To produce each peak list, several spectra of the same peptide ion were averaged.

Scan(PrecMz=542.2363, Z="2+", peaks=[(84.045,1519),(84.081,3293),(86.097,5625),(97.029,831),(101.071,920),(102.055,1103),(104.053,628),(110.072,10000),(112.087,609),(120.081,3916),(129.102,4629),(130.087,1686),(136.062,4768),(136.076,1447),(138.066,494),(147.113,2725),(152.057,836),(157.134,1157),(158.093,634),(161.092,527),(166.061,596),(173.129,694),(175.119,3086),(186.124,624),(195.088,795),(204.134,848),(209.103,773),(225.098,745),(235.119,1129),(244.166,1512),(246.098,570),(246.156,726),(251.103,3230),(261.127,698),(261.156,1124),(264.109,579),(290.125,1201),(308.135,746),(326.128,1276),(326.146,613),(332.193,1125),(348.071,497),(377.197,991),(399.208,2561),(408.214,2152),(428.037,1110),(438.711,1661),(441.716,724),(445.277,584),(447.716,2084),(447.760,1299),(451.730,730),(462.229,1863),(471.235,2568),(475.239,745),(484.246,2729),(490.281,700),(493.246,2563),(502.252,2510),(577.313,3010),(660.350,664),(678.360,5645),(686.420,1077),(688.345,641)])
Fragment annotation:
175.119  y1 +R
246.156  y2 +A
377.197  y3 +M
490.281  y4 +I
577.313  y5 +S
678.360  y6 +T
408.214  y7++ +H
451.730  y8++ +S
158.093  y1-NH3
660.350  y6-H2O
399.208  y7-H2O++
308.135  b3-H3PO4
493.246  precursor-H3PO4++
326.146  internal-SHT
86.097  imm L/I
104.053  imm M
110.072  imm H
112.087  imm R-NH3
Sequence: T(+79.97)SHTSIMAR
How sure: weak
Close rivals: TS(+79.97)HTSIMAR (very weak)
From protein: Phosphoenolpyruvate-protein phosphotransferase (ptsI, P08839)
Location: 187-195
Taxon: Escherichia coli

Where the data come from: This sample is of Escherichia coli origin. Fragmentation | HCD.